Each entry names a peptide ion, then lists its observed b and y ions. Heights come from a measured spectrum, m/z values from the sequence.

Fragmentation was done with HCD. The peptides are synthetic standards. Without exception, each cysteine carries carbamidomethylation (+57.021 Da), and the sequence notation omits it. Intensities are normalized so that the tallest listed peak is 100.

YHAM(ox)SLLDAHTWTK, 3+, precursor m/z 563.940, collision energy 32
    147.113 [46] = y(1)
    248.160 [21] = y(2)
    301.130 [100] = b(2)
    336.677 [18] = y(5)^2
    372.195 [34] = y(6)^2
    429.709 [8] = y(7)^2
    434.240 [17] = y(3)
    486.251 [9] = y(8)^2
    519.202 [8] = b(4)
    535.287 [34] = y(4)
    578.266 [7] = b(10)^2
    606.234 [17] = b(5)
    628.790 [6] = b(11)^2
    672.346 [21] = y(5)
    695.345 [17] = y(12)^2
    719.318 [21] = b(6)
    743.383 [21] = y(6)
    763.875 [10] = y(13)^2
    858.410 [51] = y(7)
    947.429 [11] = b(8)
    971.495 [24] = y(8)
    1018.466 [9] = b(9)
    1171.611 [13] = y(10)

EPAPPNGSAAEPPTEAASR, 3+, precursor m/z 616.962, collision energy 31
    175.119 [9] = y(1)
    333.188 [9] = y(3)
    366.188 [12] = y(7)^2
    404.225 [17] = y(4)
    414.714 [100] = y(8)^2
    533.268 [15] = y(5)
    634.315 [16] = y(6)
    731.368 [31] = y(7)
    750.342 [12] = b(8)
    776.374 [12] = y(16)^2
    821.379 [36] = b(9)
    828.421 [58] = y(8)
    892.416 [25] = b(10)
    1021.458 [34] = b(11)

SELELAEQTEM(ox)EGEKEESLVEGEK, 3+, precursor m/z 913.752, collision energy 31
    147.113 [17] = y(1)
    217.082 [100] = b(2)
    276.155 [4] = y(2)
    330.166 [40] = b(3)
    333.177 [38] = y(3)
    459.209 [37] = b(4)
    462.219 [37] = y(4)
    561.288 [19] = y(5)
    572.293 [8] = b(5)
    643.330 [4] = b(6)
    674.372 [7] = y(6)
    731.849 [3] = y(13)^2
    761.404 [12] = y(7)
    805.367 [8] = y(14)^2
    890.447 [7] = y(8)
    920.412 [13] = y(16)^2
    984.441 [8] = y(17)^2
    1001.479 [7] = b(9)
    1019.489 [13] = y(9)
    1048.962 [18] = y(18)^2
    1084.481 [29] = y(19)^2
    1141.023 [11] = y(20)^2
    1147.584 [11] = y(10)
    1205.544 [8] = y(21)^2
    1276.627 [3] = y(11)
    1333.648 [14] = y(12)
    1462.691 [4] = y(13)
    1609.726 [3] = y(14)

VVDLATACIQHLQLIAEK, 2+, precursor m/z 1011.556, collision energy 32
    147.113 [23] = y(1)
    199.144 [28] = b(2)
    276.155 [15] = y(2)
    314.171 [100] = b(3)
    347.193 [48] = y(3)
    427.255 [19] = b(4)
    460.277 [19] = y(4)
    498.292 [16] = b(5)
    573.361 [15] = y(5)
    701.419 [12] = y(6)
    762.914 [9] = y(13)^2
    814.503 [14] = y(7)
    951.562 [20] = y(8)
    1079.621 [13] = y(9)
    1352.735 [16] = y(11)
    1423.773 [14] = y(12)
    1524.820 [7] = y(13)
    1595.857 [8] = y(14)

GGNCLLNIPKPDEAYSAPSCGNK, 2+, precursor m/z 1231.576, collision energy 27
    318.177 [7] = y(3)
    478.208 [10] = y(4)
    502.208 [9] = b(5)
    565.240 [6] = y(5)
    615.292 [13] = b(6)
    662.293 [95] = y(6)
    733.330 [16] = y(7)
    820.362 [19] = y(8)
    842.419 [60] = b(8)
    980.975 [7] = y(18)^2
    983.425 [12] = y(9)
    1054.462 [8] = y(10)
    1183.505 [14] = y(11)
    1279.646 [11] = b(12)
    1395.584 [30] = y(13)
    1620.732 [100] = y(15)
    1642.789 [12] = b(15)
    1800.859 [26] = b(17)
    1847.859 [13] = y(17)

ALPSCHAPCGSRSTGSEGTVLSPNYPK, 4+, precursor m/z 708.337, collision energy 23
    147.113 [1] = y(1)
    185.128 [3] = b(2)
    244.166 [2] = y(2)
    309.666 [1] = y(5)^2
    353.182 [2] = y(6)^2
    407.229 [1] = y(3)
    409.724 [2] = y(7)^2
    459.258 [1] = y(8)^2
    521.272 [1] = y(4)
    604.930 [1] = b(18)^3
    618.325 [6] = y(5)
    638.612 [3] = b(19)^3
    666.303 [2] = b(6)
    666.318 [2] = y(19)^3
    671.635 [1] = b(20)^3
    691.309 [1] = b(13)^2
    705.357 [14] = y(6)
    709.330 [100] = b(21)^3
    738.341 [1] = b(22)^3
    818.441 [12] = y(7)
    863.060 [1] = b(25)^3
    878.380 [2] = b(17)^2
    882.739 [9] = y(25)^3
    906.891 [2] = b(18)^2
    917.509 [1] = y(8)
    957.415 [7] = b(19)^2
    998.973 [1] = y(19)^2
    1006.949 [6] = b(20)^2
    1063.491 [1] = b(21)^2
    1107.007 [1] = b(22)^2

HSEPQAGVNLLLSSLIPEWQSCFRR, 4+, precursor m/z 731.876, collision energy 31
    175.119 [7] = y(1)
    225.098 [3] = b(2)
    290.130 [3] = b(5)^2
    325.648 [7] = b(6)^2
    354.159 [16] = b(7)^2
    403.693 [17] = b(8)^2
    460.715 [14] = b(9)^2
    517.257 [80] = b(10)^2
    520.248 [4] = y(7)^2
    573.799 [10] = b(11)^2
    579.252 [9] = b(5)
    630.341 [5] = b(12)^2
    631.333 [1] = y(15)^3
    633.296 [24] = y(9)^2
    650.289 [10] = b(6)
    673.857 [3] = b(13)^2
    689.838 [18] = y(10)^2
    707.311 [26] = b(7)
    725.351 [2] = y(5)
    746.380 [20] = y(11)^2
    789.896 [32] = y(12)^2
    806.379 [15] = b(8)
    833.412 [94] = y(13)^2
    889.954 [100] = y(14)^2
    920.422 [29] = b(9)
    946.496 [43] = y(15)^2
    1003.038 [6] = y(16)^2
    1033.506 [23] = b(10)
    1060.059 [11] = y(17)^2
    1146.590 [7] = b(11)
    1265.584 [2] = y(9)

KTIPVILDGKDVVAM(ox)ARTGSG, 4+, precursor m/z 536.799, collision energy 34
    163.071 [15] = y(2)
    230.150 [7] = b(2)
    270.181 [5] = b(5)^2
    343.234 [31] = b(3)
    348.161 [7] = y(7)^2
    383.679 [10] = y(8)^2
    440.287 [24] = b(4)
    477.242 [22] = y(5)
    539.355 [100] = b(5)
    548.279 [77] = y(6)
    590.850 [32] = b(11)^2
    604.309 [13] = y(12)^2
    632.819 [24] = y(13)^2
    640.385 [21] = b(12)^2
    652.439 [53] = b(6)
    690.333 [66] = y(14)^2
    695.314 [50] = y(7)
    746.875 [34] = y(15)^2
    766.351 [68] = y(8)
    803.417 [14] = y(16)^2
    865.420 [33] = y(9)
    1079.515 [15] = y(11)

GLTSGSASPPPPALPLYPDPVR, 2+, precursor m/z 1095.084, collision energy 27
    175.119 [2] = y(1)
    371.240 [9] = y(3)
    574.283 [4] = b(7)
    583.320 [7] = y(5)
    661.315 [9] = b(8)
    667.877 [13] = y(12)^2
    716.403 [10] = y(13)^2
    746.383 [3] = y(6)
    758.368 [3] = b(9)
    764.930 [100] = y(14)^2
    808.446 [4] = y(15)^2
    855.421 [2] = b(10)
    956.520 [15] = y(8)
    1069.604 [2] = y(9)
    1233.647 [2] = b(14)
    1237.694 [3] = y(11)
    1334.747 [6] = y(12)
    1431.799 [19] = y(13)
    1528.852 [50] = y(14)
    1606.848 [1] = b(17)
    1615.884 [9] = y(15)
    1686.921 [2] = y(16)

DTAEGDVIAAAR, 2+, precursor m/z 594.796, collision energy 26
    175.119 [4] = y(1)
    217.082 [22] = b(2)
    246.156 [8] = y(2)
    288.119 [12] = b(3)
    317.193 [13] = y(3)
    388.230 [32] = y(4)
    417.162 [18] = b(4)
    451.241 [2] = y(9)^2
    474.183 [4] = b(5)
    486.759 [13] = y(10)^2
    501.314 [44] = y(5)
    537.283 [2] = y(11)^2
    589.210 [7] = b(6)
    600.383 [23] = y(6)
    688.278 [9] = b(7)
    715.410 [19] = y(7)
    772.431 [100] = y(8)
    801.362 [3] = b(8)
    872.400 [2] = b(9)
    901.474 [50] = y(9)
    943.437 [1] = b(10)
    972.511 [30] = y(10)

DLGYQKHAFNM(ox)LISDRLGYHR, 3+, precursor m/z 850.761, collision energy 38
    175.119 [100] = y(1)
    229.118 [43] = b(2)
    286.140 [72] = b(3)
    312.178 [8] = y(2)
    401.228 [36] = y(6)^2
    449.203 [12] = b(4)
    458.741 [5] = y(7)^2
    502.257 [3] = y(8)^2
    532.263 [10] = y(4)
    615.341 [8] = y(10)^2
    645.347 [21] = y(5)
    801.448 [13] = y(6)
    819.414 [6] = y(13)^2
    842.416 [6] = b(7)
    854.933 [10] = y(14)^2
    913.453 [5] = b(8)
    923.462 [11] = y(15)^2
    987.510 [9] = y(16)^2
    1051.539 [4] = y(17)^2